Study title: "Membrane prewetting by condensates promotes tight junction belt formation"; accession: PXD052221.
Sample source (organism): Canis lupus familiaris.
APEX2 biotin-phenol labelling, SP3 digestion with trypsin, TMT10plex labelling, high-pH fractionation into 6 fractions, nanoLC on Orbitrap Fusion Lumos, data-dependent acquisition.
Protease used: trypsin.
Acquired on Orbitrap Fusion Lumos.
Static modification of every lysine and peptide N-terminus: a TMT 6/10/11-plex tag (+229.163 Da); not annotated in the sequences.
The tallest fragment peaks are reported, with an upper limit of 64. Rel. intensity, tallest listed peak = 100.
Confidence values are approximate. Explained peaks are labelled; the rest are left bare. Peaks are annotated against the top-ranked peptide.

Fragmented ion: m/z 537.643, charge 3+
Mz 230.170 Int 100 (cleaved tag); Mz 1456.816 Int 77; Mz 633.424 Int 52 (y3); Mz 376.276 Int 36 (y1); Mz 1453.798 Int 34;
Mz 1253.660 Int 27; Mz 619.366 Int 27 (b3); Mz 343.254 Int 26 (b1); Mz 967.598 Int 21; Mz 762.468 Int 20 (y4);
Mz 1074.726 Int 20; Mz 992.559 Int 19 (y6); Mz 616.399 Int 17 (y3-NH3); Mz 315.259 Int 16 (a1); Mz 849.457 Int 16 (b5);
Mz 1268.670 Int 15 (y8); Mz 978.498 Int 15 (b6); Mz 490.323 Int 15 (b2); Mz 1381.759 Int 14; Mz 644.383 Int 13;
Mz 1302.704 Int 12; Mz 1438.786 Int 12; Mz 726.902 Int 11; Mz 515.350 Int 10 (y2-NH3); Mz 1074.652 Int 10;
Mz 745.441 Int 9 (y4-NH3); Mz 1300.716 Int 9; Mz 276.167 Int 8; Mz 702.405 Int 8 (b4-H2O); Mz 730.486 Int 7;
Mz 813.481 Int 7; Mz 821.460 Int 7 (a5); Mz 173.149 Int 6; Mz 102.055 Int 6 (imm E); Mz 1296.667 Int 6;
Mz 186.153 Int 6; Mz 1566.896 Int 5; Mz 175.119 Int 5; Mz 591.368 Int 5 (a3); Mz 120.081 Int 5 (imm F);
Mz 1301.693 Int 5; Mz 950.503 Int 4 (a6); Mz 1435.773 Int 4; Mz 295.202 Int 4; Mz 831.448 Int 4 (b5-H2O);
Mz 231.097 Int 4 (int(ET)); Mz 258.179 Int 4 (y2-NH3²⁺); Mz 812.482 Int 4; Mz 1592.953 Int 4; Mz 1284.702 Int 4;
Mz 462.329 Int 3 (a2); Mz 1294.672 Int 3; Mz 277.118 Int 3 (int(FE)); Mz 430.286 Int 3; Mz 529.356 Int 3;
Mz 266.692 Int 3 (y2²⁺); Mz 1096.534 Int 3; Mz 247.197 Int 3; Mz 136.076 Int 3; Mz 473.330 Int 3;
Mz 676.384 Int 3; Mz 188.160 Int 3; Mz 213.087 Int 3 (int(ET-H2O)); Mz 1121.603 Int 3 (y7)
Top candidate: LFETEETRK
Assignment confidence: 0.99
Mods: only the fixed ones
Chemical formula: C66[13C]8H121N15[15N]2O22
Share of listed intensity explained: 56%
Bond coverage: 7 of 8
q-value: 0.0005
Organism: Canis lupus
Residues the ladder does not order: T4-E5